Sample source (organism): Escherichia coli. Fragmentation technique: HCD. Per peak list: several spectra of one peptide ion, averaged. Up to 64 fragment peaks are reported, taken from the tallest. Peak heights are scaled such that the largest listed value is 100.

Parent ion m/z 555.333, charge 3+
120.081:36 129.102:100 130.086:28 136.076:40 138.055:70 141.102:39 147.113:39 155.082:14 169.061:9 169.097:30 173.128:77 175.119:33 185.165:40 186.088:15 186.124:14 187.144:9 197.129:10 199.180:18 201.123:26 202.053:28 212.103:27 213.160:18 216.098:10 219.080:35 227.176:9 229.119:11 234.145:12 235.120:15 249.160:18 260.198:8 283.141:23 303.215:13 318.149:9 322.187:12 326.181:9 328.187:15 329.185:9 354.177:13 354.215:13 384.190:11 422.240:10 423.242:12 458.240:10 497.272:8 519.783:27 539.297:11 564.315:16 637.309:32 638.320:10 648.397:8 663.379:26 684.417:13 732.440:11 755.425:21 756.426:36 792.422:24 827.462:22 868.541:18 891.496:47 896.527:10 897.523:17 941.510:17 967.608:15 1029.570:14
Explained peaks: 147.11: y1, 684.42: y6, 868.54: y8, 967.61: y9, 648.40: y12 2+, 732.44: y14 2+, 201.12: b2, 129.10: y1-H2O, 130.09: y1-NH3, 173.13: a2
Likeliest peptide: TVPASQIVAIVRNPAK
Est. probability: 90%
Modifications: none | Calculated mass: 1662.9781 Da | Bond coverage: 6 of 15